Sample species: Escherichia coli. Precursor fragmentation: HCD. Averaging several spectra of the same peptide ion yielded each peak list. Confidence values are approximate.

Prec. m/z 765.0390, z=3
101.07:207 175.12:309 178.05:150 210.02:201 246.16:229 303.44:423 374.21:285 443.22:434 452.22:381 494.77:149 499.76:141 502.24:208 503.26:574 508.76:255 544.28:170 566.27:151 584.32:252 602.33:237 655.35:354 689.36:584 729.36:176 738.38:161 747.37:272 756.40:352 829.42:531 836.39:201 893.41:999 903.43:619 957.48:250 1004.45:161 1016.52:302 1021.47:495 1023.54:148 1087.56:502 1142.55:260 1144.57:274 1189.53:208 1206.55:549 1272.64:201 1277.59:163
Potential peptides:
* GREQLATM[+15.9949]LAGQQGM[+15.9949]SVEQAR 0.99
Formula: C91H157N31O34S2
Peaks accounted for: imm. Q = 101.07; y1 = 175.12; y2 = 246.16; y3 = 374.21; b8-H2O^2 = 443.22; b8^2 = 452.22; b9-H2O^2 = 499.76; y9-H2O^2 = 502.24; y4 = 503.26; b9^2 = 508.76; b10^2 = 544.28; y10-H2O^2 = 566.27; b5 = 584.32; y5 = 602.33; b6 = 655.35; y6 = 689.36; b14^2 = 729.36; b7 = 756.40; y8-CH4SO = 829.42; y7 = 836.39; y8 = 893.41; b8 = 903.43; y9-CH4SO = 957.48; y9-NH3 = 1004.45; b9 = 1016.52; y9 = 1021.47; b10 = 1087.56; y11-CH4SO = 1142.55; b11 = 1144.57; y11-NH3 = 1189.53; y11 = 1206.55; b12 = 1272.64; y12 = 1277.59